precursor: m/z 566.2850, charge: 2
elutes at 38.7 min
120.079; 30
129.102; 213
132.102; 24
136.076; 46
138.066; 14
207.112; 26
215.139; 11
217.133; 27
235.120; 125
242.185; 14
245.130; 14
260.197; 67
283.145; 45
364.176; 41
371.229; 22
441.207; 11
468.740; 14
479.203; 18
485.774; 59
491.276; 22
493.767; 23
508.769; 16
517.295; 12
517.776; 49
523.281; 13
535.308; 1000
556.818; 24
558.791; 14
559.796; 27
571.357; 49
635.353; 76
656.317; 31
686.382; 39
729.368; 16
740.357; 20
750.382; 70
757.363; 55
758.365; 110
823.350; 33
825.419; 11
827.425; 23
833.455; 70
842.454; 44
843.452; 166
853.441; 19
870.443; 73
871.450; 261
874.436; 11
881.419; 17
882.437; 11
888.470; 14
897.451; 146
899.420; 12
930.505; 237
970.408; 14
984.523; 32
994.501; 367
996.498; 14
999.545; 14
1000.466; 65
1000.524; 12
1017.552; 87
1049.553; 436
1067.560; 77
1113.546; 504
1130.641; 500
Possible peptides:
1. HPFDSRIM(+15.99)L - 99%
PTMs: oxidation on M8
Elemental formula: C50H78N14O14S
Calculated monoisotopic mass: 1130.5543 Da
Precursor mass error: +1.0 ppm
Explained intensity: 24%
Bonds covered: 6 of 8
Species: Homo sapiens
Observed mass: 1130.555 Da
Assignments: 132.102 y1 | 635.353 y5 | 750.382 y6 | 897.451 y7 | 994.501 y8 | 235.120 b2 | 853.441 b7 | 1000.466 b8 | 215.139 y2-CH4SO | 571.357 y5-CH4SO | 686.382 y6-CH4SO | 833.455 y7-CH4SO | 930.505 y8-CH4SO | 364.176 b3-H2O | 479.203 b4-H2O | 120.079 immonium F

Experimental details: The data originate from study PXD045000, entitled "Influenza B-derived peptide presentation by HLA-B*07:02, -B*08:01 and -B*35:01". Organism of origin: Homo sapiens. Recorded for this sample: strain: C1R.B*07:02; material: B-lymphoblastoid cells; genotype: transfected with HLA-B*07:02; treatment: uninfected; extract: HLA class I peptides immunopurified with W6/32 antibody; fraction: pool 2. A protease was not used on the sample before the peptides were measured. Acquired on Q Exactive.